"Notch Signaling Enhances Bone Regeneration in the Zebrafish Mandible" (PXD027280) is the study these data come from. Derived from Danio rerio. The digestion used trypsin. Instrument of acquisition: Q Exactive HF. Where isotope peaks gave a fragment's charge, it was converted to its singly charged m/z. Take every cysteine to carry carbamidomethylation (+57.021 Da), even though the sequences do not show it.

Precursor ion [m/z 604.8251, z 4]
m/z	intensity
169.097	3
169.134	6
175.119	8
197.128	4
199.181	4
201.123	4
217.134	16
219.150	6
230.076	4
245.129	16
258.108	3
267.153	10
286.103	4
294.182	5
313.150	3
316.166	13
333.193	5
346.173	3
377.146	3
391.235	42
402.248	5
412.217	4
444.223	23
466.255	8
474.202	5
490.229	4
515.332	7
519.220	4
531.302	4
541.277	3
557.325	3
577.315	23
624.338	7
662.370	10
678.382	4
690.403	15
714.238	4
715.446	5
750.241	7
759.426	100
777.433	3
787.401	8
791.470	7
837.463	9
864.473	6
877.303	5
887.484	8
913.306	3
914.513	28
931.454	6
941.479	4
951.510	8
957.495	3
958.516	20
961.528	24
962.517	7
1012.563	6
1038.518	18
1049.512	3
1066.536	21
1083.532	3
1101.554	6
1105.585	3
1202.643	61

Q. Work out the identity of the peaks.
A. 175.119 [y1 +R]; 466.255 [y4 +GPH]; 662.370 [y6 +PV]; 759.426 [y7 +P]; 887.484 [y8 +Q]; 958.516 [y9 +A]; 1105.585 [y10 +F]; 1202.643 [y11 +P]; 313.150 [b4]; 412.217 [b5 +V]; 931.454 [b9]; 1101.554 [b11 +LG]; 941.479 [y9-NH3]; 1083.532 [b11-H2O]; 294.182 [int PPV]; 316.166 [int PFA]; 444.223 [int PFAQ]; 541.277 [int PFAQP]; 624.338 [int PAVVEQ]

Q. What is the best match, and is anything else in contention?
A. GSPAVVEQYLGIPFAQPPVGPHR, 99%

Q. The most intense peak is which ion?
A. m/z 759.426, ion y7, the last 7 residues (PPVGPHR), charge 1+.

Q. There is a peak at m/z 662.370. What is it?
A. m/z 662.370 represents y6, namely the last 6 residues (PVGPHR), charge 1+.